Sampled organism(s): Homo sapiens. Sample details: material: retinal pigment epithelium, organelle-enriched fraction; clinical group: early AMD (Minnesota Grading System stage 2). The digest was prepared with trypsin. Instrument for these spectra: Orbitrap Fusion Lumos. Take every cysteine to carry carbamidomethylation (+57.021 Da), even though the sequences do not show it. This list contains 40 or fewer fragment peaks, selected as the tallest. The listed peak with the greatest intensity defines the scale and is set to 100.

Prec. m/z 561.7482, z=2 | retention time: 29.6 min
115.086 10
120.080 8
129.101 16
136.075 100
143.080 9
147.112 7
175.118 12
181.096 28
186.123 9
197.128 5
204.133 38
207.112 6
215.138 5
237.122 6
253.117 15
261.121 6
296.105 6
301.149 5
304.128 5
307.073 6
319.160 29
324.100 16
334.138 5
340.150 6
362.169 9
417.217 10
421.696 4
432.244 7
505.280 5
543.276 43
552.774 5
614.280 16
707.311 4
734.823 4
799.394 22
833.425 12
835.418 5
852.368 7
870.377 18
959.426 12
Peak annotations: imm. Y at 136.08; y2 at 253.12; a2 at 296.11; b2 at 324.10; internal PYT at 362.17; y5 at 614.28; y7 at 799.39; b7-H2O at 852.37; b7 at 870.38; y8 at 959.43
Putative peptide: YCGKPYTYA - confident, 98%
Modifications: only the fixed ones; Calculated monoisotopic mass: 1121.4852 Da; Mass error: -3.0 ppm; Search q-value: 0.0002; Source protein: Retinoid isomerohydrolase (RPE65, Q16518); Location: 426-434; Taxon: Homo sapiens; Precursor neutral mass: 1121.482 Da